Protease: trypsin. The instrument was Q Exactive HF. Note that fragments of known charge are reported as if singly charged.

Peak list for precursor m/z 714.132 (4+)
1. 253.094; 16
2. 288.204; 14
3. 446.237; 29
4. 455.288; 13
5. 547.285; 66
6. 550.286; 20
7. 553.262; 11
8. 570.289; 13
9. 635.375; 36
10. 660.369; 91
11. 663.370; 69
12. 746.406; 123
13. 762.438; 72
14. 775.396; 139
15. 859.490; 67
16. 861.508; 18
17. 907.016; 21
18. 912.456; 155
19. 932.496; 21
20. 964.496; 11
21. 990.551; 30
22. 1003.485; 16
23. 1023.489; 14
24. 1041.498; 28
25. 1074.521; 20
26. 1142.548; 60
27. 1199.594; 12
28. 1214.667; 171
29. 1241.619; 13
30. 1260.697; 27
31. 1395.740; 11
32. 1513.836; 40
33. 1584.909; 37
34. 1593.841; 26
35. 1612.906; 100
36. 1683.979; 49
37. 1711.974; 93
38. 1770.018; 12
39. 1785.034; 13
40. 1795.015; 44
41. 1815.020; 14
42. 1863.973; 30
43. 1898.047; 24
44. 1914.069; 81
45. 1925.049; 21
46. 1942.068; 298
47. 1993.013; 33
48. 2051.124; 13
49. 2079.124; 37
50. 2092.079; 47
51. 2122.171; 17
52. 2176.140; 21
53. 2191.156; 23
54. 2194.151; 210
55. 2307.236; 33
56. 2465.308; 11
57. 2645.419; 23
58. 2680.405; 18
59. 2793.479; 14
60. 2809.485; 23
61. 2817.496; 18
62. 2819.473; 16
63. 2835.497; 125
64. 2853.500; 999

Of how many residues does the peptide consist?
It has 28 residues.

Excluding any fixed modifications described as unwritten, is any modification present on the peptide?
No modification to report.

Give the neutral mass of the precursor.
The neutral mass is 2852.499 Da, from (m/z − 1.00728) × 4.

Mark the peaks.
y4 446.237; y5 547.285; y6 660.369; y7 775.396; y8 912.456; y9 1041.498; y10 1142.548; y11 1241.619; y15 1593.841; y18 1863.973; y18 2+ 932.496; y19 1993.013; y20 2092.079; y21 2191.156; b6 550.286; b7 663.370; b8 762.438; b9 861.508; b10 990.551; b13 1260.697; b16 1513.836; b17 1612.906; b18 1711.974; b19 2+ 907.016; b20 1942.068; b21 2079.124; b22 2194.151; b23 2307.236; b25 2465.308; y9-H2O 1023.489; y27-NH3 2680.405; b19-H2O 1795.015; b20-NH3 1925.049; b22-H2O 2176.140; a7 635.375; a17 1584.909; a18 1683.979; a20 1914.069; a21 2051.124; prec 2853.500; internal-HD 253.094

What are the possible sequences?
RAHGAGIVVEGGRPVGVVTEHDLTGVDR [0.99]

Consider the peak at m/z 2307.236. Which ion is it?
m/z 2307.236 is assigned as b23, that is, the first 23 residues (RAHGAGIVVEGGRPVGVVTEHDL), charge 1+.